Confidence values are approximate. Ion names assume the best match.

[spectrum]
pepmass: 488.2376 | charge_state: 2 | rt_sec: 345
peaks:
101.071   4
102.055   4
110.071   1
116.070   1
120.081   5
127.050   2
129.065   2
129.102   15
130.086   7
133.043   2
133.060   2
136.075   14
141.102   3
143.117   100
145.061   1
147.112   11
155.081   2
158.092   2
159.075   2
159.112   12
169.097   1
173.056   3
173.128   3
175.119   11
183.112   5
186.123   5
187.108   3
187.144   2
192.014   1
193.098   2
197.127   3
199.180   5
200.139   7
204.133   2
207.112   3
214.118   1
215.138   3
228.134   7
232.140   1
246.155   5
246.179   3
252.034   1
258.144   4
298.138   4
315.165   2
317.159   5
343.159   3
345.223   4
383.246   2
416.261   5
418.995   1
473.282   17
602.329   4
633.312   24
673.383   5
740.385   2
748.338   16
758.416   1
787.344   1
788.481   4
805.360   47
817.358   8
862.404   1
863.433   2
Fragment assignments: 175.119 y1 +R, 246.155 y2 +A, 345.223 y3 +V, 416.261 y4 +A, 473.282 y5 +G, 633.312 y6 +C[+57.0215], 317.159 y6++, 748.338 y7 +D, 805.360 y8 +G, 228.134 b2 +[+57.0215]-LG, 343.159 b3 +D, 158.092 y1-NH3, 787.344 y8-H2O, 143.117 a1, 200.139 a2, 315.165 a3, 101.071 int(GA-CO), 129.065 int(GA), 145.061 int(GD-CO), 173.056 int(GD), 133.043 imm(C(cam))
Possible peptides: {"[+57.0215]-LGDC[+57.0215]GAVAR": 0.80, "another sequence or form": 0.20}

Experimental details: The study's record names Dictyostelium discoideum and Salmonella enterica subsp. enterica serovar Typhimurium str. 14028S. Experimental condition: fraction: gel slice 7. Peptides were produced with trypsin as the protease. Measured on Q Exactive (HCD).